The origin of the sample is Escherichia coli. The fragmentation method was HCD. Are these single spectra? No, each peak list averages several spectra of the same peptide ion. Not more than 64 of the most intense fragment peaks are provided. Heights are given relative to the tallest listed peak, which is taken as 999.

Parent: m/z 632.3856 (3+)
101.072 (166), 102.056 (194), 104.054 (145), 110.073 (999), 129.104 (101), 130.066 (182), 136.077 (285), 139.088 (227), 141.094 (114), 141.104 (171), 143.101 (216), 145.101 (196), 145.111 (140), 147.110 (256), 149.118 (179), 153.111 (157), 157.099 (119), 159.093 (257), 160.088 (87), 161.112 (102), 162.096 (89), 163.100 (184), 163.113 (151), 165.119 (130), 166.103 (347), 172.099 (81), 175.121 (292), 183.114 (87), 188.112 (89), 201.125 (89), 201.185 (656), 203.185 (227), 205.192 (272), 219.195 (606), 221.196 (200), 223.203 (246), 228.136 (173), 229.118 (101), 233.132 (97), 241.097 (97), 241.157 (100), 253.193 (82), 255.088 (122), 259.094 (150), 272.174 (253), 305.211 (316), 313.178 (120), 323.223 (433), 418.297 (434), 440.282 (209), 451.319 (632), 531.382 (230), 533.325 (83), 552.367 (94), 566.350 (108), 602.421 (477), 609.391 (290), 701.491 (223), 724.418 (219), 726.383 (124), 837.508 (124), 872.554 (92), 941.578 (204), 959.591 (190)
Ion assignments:
  451.319 y1 +K(itraq8)
  552.367 y2 +T
  609.391 y3 +G
  724.418 y4 +D
  837.508 y5 +L
  418.297 b1 +(itraq8)-L
  531.382 b2 +L
  602.421 b3 +A
  701.491 b4 +V
  872.554 b7 +GGG
  959.591 b8 +S
  941.578 b8-H2O
  228.136 int. AVG
  305.211 cleaved tag
ID: (itraq8)-LLAVGGGSVLDGTK(itraq8), secure, 99%
Mods: an iTRAQ 8-plex tag on the N-terminus and an iTRAQ 8-plex tag on K14
Share of listed intensity explained: 27%
Source protein: NADPH-dependent aldehyde reductase YqhD (yqhD, Q46856)
Residues: 89-102
Species: Escherichia coli
Order not fixed by the main ion series: none